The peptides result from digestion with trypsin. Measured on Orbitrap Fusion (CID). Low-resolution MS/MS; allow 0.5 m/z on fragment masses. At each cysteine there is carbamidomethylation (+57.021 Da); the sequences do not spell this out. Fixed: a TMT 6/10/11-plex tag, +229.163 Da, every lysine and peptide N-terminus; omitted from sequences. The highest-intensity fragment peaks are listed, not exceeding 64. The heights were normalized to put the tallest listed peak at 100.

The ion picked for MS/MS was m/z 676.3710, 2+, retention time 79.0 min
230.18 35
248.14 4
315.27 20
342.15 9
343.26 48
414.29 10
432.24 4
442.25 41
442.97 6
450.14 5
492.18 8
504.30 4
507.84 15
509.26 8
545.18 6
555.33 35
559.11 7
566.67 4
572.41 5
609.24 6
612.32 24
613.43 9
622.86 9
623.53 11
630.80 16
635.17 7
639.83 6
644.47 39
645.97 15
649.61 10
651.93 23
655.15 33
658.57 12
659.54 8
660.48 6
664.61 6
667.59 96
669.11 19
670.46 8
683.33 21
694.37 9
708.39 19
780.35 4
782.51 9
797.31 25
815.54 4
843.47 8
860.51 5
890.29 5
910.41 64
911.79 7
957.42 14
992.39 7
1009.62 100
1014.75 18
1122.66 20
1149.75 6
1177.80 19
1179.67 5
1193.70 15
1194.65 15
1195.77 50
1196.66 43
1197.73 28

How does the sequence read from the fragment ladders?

Precursor: m/z 676.3710; charge: 2+; neutral mass: 1350.727 Da.

y ladder, starting at 19.018 for water plus a proton, read from the C-terminus:
y? 509.26: +490.24 = a stretch that the mass alone does not identify
y? 669.11: +159.85 = C(+57.02)
y? 797.31: +128.20 = Q
y? 910.41: +113.10 = L/I
y? 1009.62: +99.21 = V
Intact peptide (MH+) less the final y ion: 342.11 = L/I with the terminal +229.16

b ladder (N-terminus first), start = proton (1.007):
b1 343.26: +342.25 = L/I with the terminal +229.16
b2 442.25: +98.99 = V
b3 555.33: +113.08 = L/I
b4 683.33: +128.00 = Q
b5 843.47: +160.14 = C(+57.02)
b6 957.42: +113.95 = N
b7 1014.75: +57.33 = G
b8 1177.80: +163.05 = Y
From the end of the b ladder to the whole peptide (MH+, less water): 155.92 = R

The matched peptide reads LVLQCNGYR and has a calculated mass of 1350.728 Da. The ladders do not distinguish L from I.

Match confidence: very high, 99%
Peak identities:
315.27,a1
343.26,b1
414.29,a2
442.25,b2
492.18,y4-NH3
509.26,y4
555.33,b3
667.59,p-H2O++
669.11,y5
683.33,b4
780.35,y6-NH3
797.31,y6
815.54,a5
843.47,b5
910.41,y7
957.42,b6
992.39,y8-NH3
1009.62,y8
1014.75,b7
1177.80,b8